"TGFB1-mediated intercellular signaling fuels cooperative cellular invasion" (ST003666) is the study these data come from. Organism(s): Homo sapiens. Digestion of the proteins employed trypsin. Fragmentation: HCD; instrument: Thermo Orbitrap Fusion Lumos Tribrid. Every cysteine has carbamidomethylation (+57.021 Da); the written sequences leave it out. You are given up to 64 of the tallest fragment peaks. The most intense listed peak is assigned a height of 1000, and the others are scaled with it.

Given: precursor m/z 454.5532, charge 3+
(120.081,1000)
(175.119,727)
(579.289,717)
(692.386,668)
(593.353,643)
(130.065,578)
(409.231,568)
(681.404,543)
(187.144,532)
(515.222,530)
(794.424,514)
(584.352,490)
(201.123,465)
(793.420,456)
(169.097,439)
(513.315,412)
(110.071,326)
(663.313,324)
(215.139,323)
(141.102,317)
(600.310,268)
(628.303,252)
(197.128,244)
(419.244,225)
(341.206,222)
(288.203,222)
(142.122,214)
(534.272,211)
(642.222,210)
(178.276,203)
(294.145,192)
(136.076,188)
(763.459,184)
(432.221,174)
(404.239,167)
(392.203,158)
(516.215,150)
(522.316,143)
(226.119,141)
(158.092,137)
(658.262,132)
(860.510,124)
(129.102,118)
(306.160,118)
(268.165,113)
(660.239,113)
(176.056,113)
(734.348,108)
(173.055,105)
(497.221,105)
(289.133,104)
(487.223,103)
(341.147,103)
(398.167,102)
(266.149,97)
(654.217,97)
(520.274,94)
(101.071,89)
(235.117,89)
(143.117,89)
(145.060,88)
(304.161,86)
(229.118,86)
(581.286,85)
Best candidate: ERDNLAEDIMR
Conf.: 99%
Formula: C54H92N18O21S
Theoretical neutral mass: 1360.6405 Da
Mass error: -2.0 ppm
Share of listed intensity explained: 18%
Source protein: Vimentin (VIM, P08670)
Species: Homo sapiens
Observed mass: 1360.638 Da
Stretches of unproven order: E1-N4
Matched peaks:
158.092,y1-NH3
175.119,y1
289.133,y2-NH3
306.160,y2
419.244,y3
487.223,a4
515.222,b4
534.272,y4
600.310,a5
628.303,b5
663.313,y5
734.348,y6